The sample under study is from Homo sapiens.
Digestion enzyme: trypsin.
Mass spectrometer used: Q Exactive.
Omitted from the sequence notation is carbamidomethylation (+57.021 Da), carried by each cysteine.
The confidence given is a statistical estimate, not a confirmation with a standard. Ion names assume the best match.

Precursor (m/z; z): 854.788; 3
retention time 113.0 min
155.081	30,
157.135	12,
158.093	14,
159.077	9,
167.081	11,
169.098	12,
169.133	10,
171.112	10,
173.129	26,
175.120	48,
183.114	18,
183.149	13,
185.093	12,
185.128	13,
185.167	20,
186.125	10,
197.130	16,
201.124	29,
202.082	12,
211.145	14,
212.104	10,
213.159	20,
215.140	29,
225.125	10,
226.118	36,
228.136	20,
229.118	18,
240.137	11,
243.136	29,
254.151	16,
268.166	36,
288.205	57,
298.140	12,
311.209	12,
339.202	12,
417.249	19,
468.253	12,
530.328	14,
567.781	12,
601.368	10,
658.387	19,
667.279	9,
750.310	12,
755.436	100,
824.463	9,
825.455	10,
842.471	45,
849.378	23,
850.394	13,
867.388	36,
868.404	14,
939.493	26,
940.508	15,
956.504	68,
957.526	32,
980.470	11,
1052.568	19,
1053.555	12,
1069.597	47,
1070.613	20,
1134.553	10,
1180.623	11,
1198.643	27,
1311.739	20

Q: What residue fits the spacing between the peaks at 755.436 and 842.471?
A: The separation is 87.035, consistent with serine (S) at residue mass 87.032.

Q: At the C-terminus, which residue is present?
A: R, arginine.

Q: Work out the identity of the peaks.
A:
- internal-PG, 155.08
- internal-LA-CO, 157.14
- y1-NH3+, 158.09
- internal-SP-H2O, 167.08
- y1+, 175.12
- internal-SP, 185.09
- internal-LA, 185.13
- a2+, 201.12
- internal-NS, 202.08
- internal-VL, 213.16
- internal-LE-CO, 215.14
- internal-LE-H2O, 225.13
- internal-PGA, 226.12
- internal-LN, 228.14
- b2+, 229.12
- internal-LE, 243.14
- y2+, 288.21
- b3-H2O+, 298.14
- internal-PGAI, 339.20
- y3+, 417.25
- y4+, 530.33
- y5+, 601.37
- y6+, 658.39
- b6+, 667.28
- b7-H2O+, 750.31
- y7+, 755.44
- y8-H2O+, 824.46
- y8-NH3+, 825.46
- y8+, 842.47
- b8-H2O+, 849.38
- b8+, 867.39
- y9-NH3+, 939.49
- y9+, 956.50
- b9+, 980.47
- y10-NH3+, 1052.57
- y10+, 1069.60
- b11-H2O+, 1134.55
- y11-H2O+, 1180.62
- y11+, 1198.64
- y12+, 1311.74

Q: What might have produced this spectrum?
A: LDSM(+15.99)GFTVLATVLELNSPGAIELR
Chance of being right: 99%

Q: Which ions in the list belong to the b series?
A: b2, b6, b8 and b9.

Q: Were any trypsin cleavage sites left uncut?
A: Missed sites: 0.